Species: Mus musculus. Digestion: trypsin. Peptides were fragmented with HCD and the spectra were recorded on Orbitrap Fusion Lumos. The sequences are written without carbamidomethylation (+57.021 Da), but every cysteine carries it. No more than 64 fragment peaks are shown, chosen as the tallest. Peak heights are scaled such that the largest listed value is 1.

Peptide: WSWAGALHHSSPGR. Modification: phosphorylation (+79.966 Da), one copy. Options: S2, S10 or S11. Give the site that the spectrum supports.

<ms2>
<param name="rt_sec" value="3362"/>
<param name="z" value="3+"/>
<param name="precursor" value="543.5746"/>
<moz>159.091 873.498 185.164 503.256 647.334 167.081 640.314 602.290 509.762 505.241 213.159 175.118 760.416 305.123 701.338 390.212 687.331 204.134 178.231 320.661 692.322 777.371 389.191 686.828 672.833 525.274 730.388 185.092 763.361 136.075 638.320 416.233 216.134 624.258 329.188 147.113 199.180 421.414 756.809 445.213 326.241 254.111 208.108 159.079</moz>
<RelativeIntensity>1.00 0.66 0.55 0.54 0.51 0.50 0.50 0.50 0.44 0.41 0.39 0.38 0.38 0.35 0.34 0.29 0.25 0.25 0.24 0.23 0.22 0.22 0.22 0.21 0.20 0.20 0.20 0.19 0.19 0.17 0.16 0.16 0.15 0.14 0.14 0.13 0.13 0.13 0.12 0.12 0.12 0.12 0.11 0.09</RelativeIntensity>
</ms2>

There is a fit between y5 at 503.256, y10(2+) at 509.762 and y6 at 640.314 and S2, and none between y5 at 503.256, y10(2+) at 509.762 and y6 at 640.314 and S10. The observation of y5 at 503.256, y10(2+) at 509.762 and y6 at 640.314 is consistent with S2 and inconsistent with S11. Site assignment: S2 (WS[Phospho]WAGALHHSSPGR).

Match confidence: very strong
Assignments:
ion	m/z
y1	175.118
y3	329.188
y5	503.256
y6	640.314
y6(2+)	320.661
y7	777.371
y7(2+)	389.191
y10(2+)	509.762
y12(2+)	638.320
y13-H3PO4(2+)	672.833
W immonium	159.091